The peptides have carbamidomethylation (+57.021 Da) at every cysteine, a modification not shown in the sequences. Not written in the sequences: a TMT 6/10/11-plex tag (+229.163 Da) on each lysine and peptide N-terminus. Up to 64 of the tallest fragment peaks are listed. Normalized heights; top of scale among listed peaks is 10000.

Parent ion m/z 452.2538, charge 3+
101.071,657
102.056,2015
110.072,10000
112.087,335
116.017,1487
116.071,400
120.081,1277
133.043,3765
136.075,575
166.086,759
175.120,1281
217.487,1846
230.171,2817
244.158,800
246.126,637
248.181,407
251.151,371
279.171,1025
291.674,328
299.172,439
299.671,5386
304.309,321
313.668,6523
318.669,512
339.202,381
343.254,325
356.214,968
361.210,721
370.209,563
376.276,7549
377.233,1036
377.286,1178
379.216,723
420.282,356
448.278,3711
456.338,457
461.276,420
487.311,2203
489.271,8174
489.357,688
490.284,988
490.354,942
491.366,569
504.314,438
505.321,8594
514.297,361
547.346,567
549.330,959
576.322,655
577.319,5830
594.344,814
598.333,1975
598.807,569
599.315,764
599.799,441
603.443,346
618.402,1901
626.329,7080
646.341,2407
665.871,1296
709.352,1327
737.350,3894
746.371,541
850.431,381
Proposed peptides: {"FAECLEK": "firm"}
Elemental formula: C55[13C]8H101N11[15N]2O17S
Precursor neutral mass: 1353.740 Da
Fragment matches:
101.071,657 unknown
102.056,2015 imm. E
110.072,10000 unknown
112.087,335 unknown
116.017,1487 unknown
116.071,400 unknown
120.081,1277 imm. F
133.043,3765 imm. C(cam)
136.075,575 unknown
166.086,759 unknown
175.120,1281 unknown
217.487,1846 unknown
230.171,2817 cleaved tag
244.158,800 y2-H2O^2+
246.126,637 unknown
248.181,407 unknown
251.151,371 unknown
279.171,1025 unknown
291.674,328 unknown
299.172,439 unknown
299.671,5386 unknown
304.309,321 unknown
313.668,6523 unknown
318.669,512 unknown
339.202,381 unknown
343.254,325 unknown
356.214,968 unknown
361.210,721 unknown
370.209,563 unknown
376.276,7549 y1
377.233,1036 b1
377.286,1178 unknown
379.216,723 unknown
420.282,356 a2
448.278,3711 b2
456.338,457 unknown
461.276,420 unknown
487.311,2203 y2-H2O
489.271,8174 unknown
489.357,688 unknown
490.284,988 unknown
490.354,942 unknown
491.366,569 unknown
504.314,438 unknown
505.321,8594 y2
514.297,361 unknown
547.346,567 unknown
549.330,959 a3
576.322,655 unknown
577.319,5830 b3
594.344,814 unknown
598.333,1975 unknown
598.807,569 unknown
599.315,764 unknown
599.799,441 unknown
603.443,346 unknown
618.402,1901 y3
626.329,7080 unknown
646.341,2407 unknown
665.871,1296 unknown
709.352,1327 a4
737.350,3894 b4
746.371,541 unknown
850.431,381 b5

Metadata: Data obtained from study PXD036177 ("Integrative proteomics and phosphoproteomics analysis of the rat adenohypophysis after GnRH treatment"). Organism(s): Rattus norvegicus. Experimental condition: material: adenohypophysis; multiplexed conditions: negative control and GnRH (gonadorelin) treated. Peptides were generated by digestion with trypsin. Instrument = Q Exactive HF; fragmentation = HCD.